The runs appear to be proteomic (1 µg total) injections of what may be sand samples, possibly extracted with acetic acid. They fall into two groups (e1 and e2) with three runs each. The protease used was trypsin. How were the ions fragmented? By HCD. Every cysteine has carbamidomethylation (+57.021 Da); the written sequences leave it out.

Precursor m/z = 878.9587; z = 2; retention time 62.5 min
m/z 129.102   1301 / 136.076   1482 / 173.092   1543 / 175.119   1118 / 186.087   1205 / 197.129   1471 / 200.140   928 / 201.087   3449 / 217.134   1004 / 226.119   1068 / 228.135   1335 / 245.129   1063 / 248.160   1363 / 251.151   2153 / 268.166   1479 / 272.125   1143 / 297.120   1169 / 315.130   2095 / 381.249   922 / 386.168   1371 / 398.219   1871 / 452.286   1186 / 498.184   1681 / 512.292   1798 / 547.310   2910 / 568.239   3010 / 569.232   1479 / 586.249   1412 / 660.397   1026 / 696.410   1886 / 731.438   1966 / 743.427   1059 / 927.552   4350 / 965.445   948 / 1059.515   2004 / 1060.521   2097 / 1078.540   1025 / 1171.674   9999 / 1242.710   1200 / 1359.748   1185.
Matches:
1. EAAENAPFPVAIALDTK [secure, 99%]
Modified residues: none; Explained intensity: 68%; Order taken from the database: E1-A2, E4-N5, P7-F8, P9-V10, A13-D15, T16-K17
Assignments:
ion	m/z
y(2)	248.160
y(5)	547.310
y(6)	660.397
y(7)	731.438
y(9)	927.552
y(11)	1171.674
y(12)	1242.710
b(2)	201.087
b(3)	272.125
b(6)	586.249
y(1)-H2O	129.102
b(5)-NH3	498.184
b(6)-H2O	568.239
a(2)	173.092
internal-NA	186.087
internal-PV	197.129
internal-PF-CO	217.134
internal-PF	245.129
internal-PVA	268.166
internal-AEN-H2O	297.120
internal-AEN	315.130
internal-PVAI	381.249
internal-AAEN	386.168
internal-PVAIA	452.286